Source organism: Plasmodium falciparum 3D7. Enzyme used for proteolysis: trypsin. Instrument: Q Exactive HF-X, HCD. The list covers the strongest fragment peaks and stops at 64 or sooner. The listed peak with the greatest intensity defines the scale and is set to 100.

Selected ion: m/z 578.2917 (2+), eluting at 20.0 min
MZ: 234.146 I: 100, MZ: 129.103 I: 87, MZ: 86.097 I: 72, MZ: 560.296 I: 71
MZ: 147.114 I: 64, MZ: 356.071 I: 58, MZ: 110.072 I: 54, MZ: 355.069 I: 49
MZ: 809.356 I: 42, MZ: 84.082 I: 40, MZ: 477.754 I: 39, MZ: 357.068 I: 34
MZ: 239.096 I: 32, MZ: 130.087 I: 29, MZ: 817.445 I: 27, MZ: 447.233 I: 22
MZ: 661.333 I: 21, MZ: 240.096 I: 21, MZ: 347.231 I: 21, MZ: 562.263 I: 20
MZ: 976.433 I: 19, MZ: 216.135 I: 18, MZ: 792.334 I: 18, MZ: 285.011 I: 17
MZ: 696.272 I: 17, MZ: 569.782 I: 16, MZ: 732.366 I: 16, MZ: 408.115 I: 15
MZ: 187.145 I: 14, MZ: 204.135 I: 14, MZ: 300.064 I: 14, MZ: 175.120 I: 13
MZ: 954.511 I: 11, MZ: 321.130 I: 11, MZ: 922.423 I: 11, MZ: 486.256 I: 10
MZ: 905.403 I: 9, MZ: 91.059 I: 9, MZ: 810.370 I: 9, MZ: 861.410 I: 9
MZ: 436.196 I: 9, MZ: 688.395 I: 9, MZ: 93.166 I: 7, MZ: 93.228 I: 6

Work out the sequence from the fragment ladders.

The precursor is at m/z 578.2917, its charge is 2+, and its neutral mass is 1154.569 Da.

y series, read from the C-terminus, beginning at water plus a proton (19.018):
y1 147.114: +128.096 = K
y2 234.146: +87.032 = S
y3 347.231: +113.085 = L/I
y ion 688.395: +341.164 = a gap that this step does not resolve
y ion 817.445: +129.050 = E
y ion 954.511: +137.066 = H
Spacing between the final y ion and MH+: 201.07 = possibly N + S (order not shown)

In the b series, reading runs from the N-terminus and begins at a proton (1.007):
b ion 696.272: +695.265 = a gap that this step does not resolve
b ion 809.356: +113.084 = L/I
From the last b ion up to MH+ less water: 328.21 = a gap that this step does not resolve

Joining the ladders at b 696.272 and y 688.395: 228.08 = possibly M + P, or N + N (order not shown)

Result: [201.07]HE[228.08]LLSK, incomplete where a mass is shown. Read L as L or I.

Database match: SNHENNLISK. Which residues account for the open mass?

Gap 201.07 -> SN (201.075)
Gap 228.08 -> NN (228.086)
Whole peptide: calculated 1154.568 Da, measured 1154.569.

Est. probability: 0.99
Explained peaks: [(147.114, "y1 +K"), (234.146, "y2 +S"), (347.231, "y3 +I"), (688.395, "y6 +NNL"), (817.445, "y7 +E"), (954.511, "y8 +H"), (477.754, "y8 2+"), (696.272, "b6"), (809.356, "b7 +L"), (129.103, "y1-H2O"), (130.087, "y1-NH3"), (216.135, "y2-H2O"), (321.130, "b3-H2O"), (792.334, "b7-NH3"), (905.403, "b8-NH3"), (569.782, "prec-NH3 2+"), (84.082, "K-NH3 immonium"), (86.097, "L/I immonium"), (110.072, "H immonium")]